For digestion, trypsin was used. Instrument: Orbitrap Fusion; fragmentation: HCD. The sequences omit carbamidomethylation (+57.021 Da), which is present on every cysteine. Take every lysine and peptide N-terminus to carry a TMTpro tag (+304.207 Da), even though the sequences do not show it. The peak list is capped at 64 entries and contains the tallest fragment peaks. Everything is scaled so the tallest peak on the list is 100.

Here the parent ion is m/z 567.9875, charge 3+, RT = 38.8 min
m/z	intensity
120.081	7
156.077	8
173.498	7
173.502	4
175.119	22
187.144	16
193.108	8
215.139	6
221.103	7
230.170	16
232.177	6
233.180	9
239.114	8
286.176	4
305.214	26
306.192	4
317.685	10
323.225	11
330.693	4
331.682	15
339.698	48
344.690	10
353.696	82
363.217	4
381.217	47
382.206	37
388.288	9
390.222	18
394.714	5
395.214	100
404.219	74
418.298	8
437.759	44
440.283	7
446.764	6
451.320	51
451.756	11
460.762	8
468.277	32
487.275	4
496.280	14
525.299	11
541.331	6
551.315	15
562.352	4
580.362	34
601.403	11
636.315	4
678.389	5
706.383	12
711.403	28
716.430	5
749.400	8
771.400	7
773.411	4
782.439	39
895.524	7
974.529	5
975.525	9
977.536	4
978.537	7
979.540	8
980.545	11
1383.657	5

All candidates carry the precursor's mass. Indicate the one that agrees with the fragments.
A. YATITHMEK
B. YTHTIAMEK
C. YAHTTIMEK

Choice B (YTHTIAMEK).

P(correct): 99%
Fragment ions:
m/z 395.21: b4-H2O++
m/z 353.70: b3++
m/z 404.22: b4++
m/z 451.32: y1
m/z 782.44: y4
m/z 580.36: y2
m/z 468.28: b1
m/z 711.40: y3
m/z 305.21: whole tag
m/z 187.14: int TI-CO
m/z 551.32: b2-H2O
m/z 496.28: b6++
m/z 706.38: b3
m/z 451.76: b5-H2O++
m/z 344.69: b3-H2O++
m/z 239.11: int TH
m/z 460.76: b5++
m/z 979.54: y6-NH3
m/z 440.28: a1
m/z 895.52: y5
m/z 221.10: int TH-H2O
m/z 215.14: int TI
m/z 541.33: a2
m/z 678.39: a3
m/z 562.35: y2-H2O
m/z 487.28: b6-H2O++
m/z 286.18: int TIA